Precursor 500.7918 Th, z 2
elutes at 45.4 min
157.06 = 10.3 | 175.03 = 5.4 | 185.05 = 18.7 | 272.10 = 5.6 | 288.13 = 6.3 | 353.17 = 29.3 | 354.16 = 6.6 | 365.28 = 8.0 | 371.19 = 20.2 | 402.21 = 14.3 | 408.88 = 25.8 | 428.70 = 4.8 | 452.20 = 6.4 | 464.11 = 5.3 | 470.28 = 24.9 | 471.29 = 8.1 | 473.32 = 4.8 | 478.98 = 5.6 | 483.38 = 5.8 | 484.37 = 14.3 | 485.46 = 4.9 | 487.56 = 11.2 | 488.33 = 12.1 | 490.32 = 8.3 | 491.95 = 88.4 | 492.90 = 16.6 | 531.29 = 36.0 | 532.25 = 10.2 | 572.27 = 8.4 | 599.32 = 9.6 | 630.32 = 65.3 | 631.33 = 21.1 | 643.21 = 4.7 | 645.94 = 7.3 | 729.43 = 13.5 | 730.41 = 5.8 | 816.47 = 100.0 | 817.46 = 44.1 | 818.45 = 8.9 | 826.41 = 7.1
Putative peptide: AISVVENIR
Conf.: 0.99
Other candidates: none
Modifications: none
Formula: C43H77N13O14
Theoretical neutral mass: 999.5713 Da
Matched intensity: 83%
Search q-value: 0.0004
Identified fragments:
y1-18 or a2: 157.06
y1: 175.03
b2: 185.05
b3: 272.10
y2: 288.13
b4-18: 353.17
b4-18 iso1: 354.16
y6^2: 365.28
b4: 371.19
y3: 402.21
y7^2: 408.88
b5-18: 452.20
b5: 470.28
b5 iso1: 471.29
p-18^2: 491.95
y4: 531.29
y4 iso1: 532.25
b6: 599.32
y5: 630.32
y5 iso1: 631.33
y6: 729.43
y6 iso1: 730.41
y7: 816.47
y7 iso1: 817.46
b8: 826.41

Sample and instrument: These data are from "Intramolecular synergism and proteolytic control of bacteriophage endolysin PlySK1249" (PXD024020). Species in the dataset: Streptococcus agalactiae FSL S3-026 and Streptococcus dysgalactiae subsp. equisimilis SK1249. Proteolysis: trypsin. Fragment m/z values are accurate only to about 0.5.